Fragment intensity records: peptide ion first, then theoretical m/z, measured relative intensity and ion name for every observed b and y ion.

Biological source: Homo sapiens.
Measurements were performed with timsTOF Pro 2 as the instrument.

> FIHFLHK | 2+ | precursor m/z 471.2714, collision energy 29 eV
(284.172, 0.32) = y2;
(397.256, 0.33) = y3;
(398.219, 0.62) = b3;
(544.324, 0.69) = y4;
(545.287, 0.65) = b4;
(658.371, 0.22) = b5;
(681.383, 1.00) = y5;
(794.467, 0.20) = y6;
(795.430, 0.30) = b6

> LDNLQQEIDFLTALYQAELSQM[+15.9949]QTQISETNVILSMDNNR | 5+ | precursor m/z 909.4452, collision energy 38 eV
(403.205, 0.57) = y3;
(456.245, 0.54) = b4;
(518.232, 0.42) = y4;
(649.272, 0.26) = y5;
(712.362, 0.20) = b6;
(736.304, 1.00) = y6;
(841.405, 0.64) = b7;
(849.388, 0.36) = y7;
(954.489, 0.44) = b8;
(962.472, 0.22) = y8;
(1061.541, 0.61) = y9;
(1069.516, 0.35) = b9;
(1175.584, 0.28) = y10;
(1276.631, 0.08) = y11

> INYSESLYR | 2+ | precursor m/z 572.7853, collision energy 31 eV
(338.182, 0.16) = y2;
(391.198, 0.03) = b3;
(451.266, 0.21) = y3;
(538.298, 0.29) = y4;
(667.341, 0.37) = y5;
(694.304, 0.17) = b6;
(754.373, 1.00) = y6;
(917.436, 0.89) = y7;
(1031.479, 0.81) = y8